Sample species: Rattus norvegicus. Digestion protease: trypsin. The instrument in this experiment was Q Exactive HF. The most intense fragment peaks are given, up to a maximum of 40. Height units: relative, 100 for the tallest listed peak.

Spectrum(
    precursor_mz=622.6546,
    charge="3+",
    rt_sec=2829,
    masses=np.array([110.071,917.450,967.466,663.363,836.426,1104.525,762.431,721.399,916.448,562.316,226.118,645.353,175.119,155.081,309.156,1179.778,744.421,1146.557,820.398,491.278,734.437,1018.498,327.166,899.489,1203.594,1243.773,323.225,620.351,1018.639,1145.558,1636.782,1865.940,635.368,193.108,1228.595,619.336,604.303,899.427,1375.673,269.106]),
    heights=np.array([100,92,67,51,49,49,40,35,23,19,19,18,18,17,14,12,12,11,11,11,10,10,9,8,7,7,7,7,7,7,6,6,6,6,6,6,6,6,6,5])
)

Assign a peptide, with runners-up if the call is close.
[+304.2071]-GEATVHMDTFQVAR (high, 99%)

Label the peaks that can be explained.
175.12 (y1), 620.35 (y5), 721.40 (y6), 836.43 (y7), 967.47 (y8), 1104.53 (y9), 1203.59 (y10), 1375.67 (y12), 491.28 (b2), 562.32 (b3), 663.36 (b4), 762.43 (b5), 899.49 (b6), 1145.56 (b8), 645.35 (b4-H2O), 744.42 (b5-H2O), 1228.60 (b9-H2O), 635.37 (a4), 734.44 (a5), 1865.94 (p), 269.11 (internal HM), 110.07 (imm(H))

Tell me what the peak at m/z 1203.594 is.
The signal at m/z 1203.594 corresponds to y10, namely the last 10 residues (VHMDTFQVAR), charge 1+.